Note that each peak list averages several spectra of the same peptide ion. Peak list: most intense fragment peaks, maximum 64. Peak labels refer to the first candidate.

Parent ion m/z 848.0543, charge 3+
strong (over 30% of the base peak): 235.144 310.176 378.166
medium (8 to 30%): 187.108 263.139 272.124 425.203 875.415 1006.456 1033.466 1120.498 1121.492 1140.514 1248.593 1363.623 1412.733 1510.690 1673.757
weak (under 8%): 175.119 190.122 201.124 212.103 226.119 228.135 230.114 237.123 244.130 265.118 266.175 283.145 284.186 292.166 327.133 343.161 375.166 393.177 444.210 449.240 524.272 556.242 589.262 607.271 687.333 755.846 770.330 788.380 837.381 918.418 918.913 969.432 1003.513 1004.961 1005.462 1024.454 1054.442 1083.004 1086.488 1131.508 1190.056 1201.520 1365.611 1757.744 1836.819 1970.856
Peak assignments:
310.176 y2 +YK
425.203 y3 +D
524.272 y4 +V
687.333 y5 +Y
788.380 y6 +T
875.415 y7 +S
1006.456 y8 +M
1120.498 y9 +N
1248.593 y10 +K
1363.623 y11 +N(deam)
1510.690 y12 +F
755.846 y12^2
1673.757 y13 +Y
837.381 y13^2
1836.819 y14 +Y
918.913 y14^2
969.432 y15^2 +T
1004.961 y16^2 +A
1033.466 y17^2 +G
1083.004 y18^2 +V
1140.514 y19^2 +D
1190.056 y20^2 +V
263.139 b2 +YV
378.166 b3 +D
292.166 y2-H2O
1024.454 y17-H2O^2
1131.508 y19-H2O^2
235.144 a2
212.103 int. GAT-H2O
228.135 int. VGA
230.114 int. GAT
237.123 int. TY-CO
244.130 int. N(deam)K
265.118 int. TY
272.124 int. DVG
327.133 int. YY
343.161 int. DVGA
393.177 int. GATY
1005.462 y16^2 M+1
1121.492 y9 M+1
Putative peptide: YVDVGATYYFN(deam)KNMSTYVDYK
Confidence: probable
Not ruled out: YVDVGATYYFNKN(deam)MSTYVDYK - unlikely
The fragments leave the site open.
Modified residues: deamidation on N11
Calculated monoisotopic mass: 2541.1410 Da
Intensity explained: 82%
Protein: Outer membrane porin C (ompC, P06996)
Residues: 318-338
Protein's organism: Escherichia coli

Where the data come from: The sample derives from Escherichia coli. Note that fragmentation was by HCD.